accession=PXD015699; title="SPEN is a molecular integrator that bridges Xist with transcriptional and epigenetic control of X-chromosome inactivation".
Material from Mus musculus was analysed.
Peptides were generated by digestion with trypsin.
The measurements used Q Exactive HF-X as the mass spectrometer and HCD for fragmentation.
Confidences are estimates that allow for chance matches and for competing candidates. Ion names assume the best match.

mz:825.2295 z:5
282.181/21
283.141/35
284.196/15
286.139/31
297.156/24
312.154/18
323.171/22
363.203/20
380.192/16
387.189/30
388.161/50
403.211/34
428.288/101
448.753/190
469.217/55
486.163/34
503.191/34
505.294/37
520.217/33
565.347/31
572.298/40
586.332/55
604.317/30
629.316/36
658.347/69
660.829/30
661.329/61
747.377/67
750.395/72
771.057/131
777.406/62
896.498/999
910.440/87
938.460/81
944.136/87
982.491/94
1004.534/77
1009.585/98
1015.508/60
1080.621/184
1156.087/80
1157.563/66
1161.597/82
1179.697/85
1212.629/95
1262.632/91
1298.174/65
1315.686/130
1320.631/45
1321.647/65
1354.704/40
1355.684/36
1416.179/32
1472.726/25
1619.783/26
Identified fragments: 428.288 y4, 565.347 y5, 896.498 y8, 448.753 y8^2, 1009.585 y9, 505.294 y9^2, 1080.621 y10, 1179.697 y11, 520.217 b5, 1262.632 b12, 944.136 b26^3, 388.161 b4-18, 503.191 b5-17, 282.181 int(PAI), 283.141 int(NPA), 284.196 int(ALV), 286.139 int(PTS), 469.217 int(PSFH)
Putative peptide: NGSFNPAISNIFKPTSQHYRNPSSNALVALPSFHPALK (60%)
Neutral mass: 4121.111 Da